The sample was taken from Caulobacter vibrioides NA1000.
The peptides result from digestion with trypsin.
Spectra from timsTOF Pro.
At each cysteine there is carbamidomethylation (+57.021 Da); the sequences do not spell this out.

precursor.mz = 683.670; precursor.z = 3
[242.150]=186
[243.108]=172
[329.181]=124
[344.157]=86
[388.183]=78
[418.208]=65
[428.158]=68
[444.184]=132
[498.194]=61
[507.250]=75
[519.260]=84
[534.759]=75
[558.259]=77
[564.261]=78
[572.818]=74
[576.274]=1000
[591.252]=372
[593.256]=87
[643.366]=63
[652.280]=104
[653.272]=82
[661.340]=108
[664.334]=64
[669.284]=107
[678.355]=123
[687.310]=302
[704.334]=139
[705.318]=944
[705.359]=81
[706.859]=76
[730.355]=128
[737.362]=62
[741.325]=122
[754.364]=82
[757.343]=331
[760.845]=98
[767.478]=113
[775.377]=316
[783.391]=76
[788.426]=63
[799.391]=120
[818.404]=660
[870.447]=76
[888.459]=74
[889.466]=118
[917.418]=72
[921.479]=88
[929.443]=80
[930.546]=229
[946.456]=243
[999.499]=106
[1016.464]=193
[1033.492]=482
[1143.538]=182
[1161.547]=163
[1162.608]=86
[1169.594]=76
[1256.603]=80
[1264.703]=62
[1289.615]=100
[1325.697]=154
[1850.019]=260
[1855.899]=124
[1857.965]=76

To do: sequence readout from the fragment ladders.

For the precursor at m/z 683.670 in charge state 3+, the neutral mass is 2047.988 Da.

y ladder, read from the C-terminal end, beginning with water plus a proton (19.018):
y? 418.208: +399.190 = a gap (residues unknown)
y? 519.260: +101.052 = T
y? 576.274: +57.014 = G
y? 705.318: +129.044 = E
y? 818.404: +113.086 = L/I
y? 946.456: +128.052 = Q
y? 1033.492: +87.036 = S
y? 1161.547: +128.055 = Q
Subtract the last y ion from the whole peptide (MH+): 887.45 = a gap (residues unknown)

b ions in order from the N-terminus, measured from a proton (1.007):
b? 444.184: +443.177 = a gap (residues unknown)
b? 591.252: +147.068 = F
b? 704.334: +113.082 = L/I
b? 775.377: +71.043 = A
b? 888.459: +113.082 = L/I

These singly charged ions give only part of the sequence: [gap 443.177]FLALQSQLEGT[gap 399.190]. Leu and Ile weigh the same, so both are written L.

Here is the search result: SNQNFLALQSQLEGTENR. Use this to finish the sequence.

SNQN accounts for the 443.177 gap (calc. 443.176).
ENR accounts for the 399.190 gap (calc. 399.187).
Total: 2047.992 Da calculated, 2047.988 Da from the precursor.

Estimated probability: 0.99
Assignments: int. LQ at 242.150 | int. NQ at 243.108 | int. LQS at 329.181 | y6-18^2 at 344.157 | y3 at 418.208 | b4 at 444.184 | y4 at 519.260 | y5-18 at 558.259 | y5 at 576.274 | b5 at 591.252 | y12-18^2 at 664.334 | b6-17 at 687.310 | b6 at 704.334 | y6 at 705.318 | b7 at 775.377 | y7 at 818.404 | b8-18 at 870.447 | b8 at 888.459 | y8-17 at 929.443 | y8 at 946.456 | b9-17 at 999.499 | y9-17 at 1016.464 | y9 at 1033.492 | y10-18 at 1143.538 | y10 at 1161.547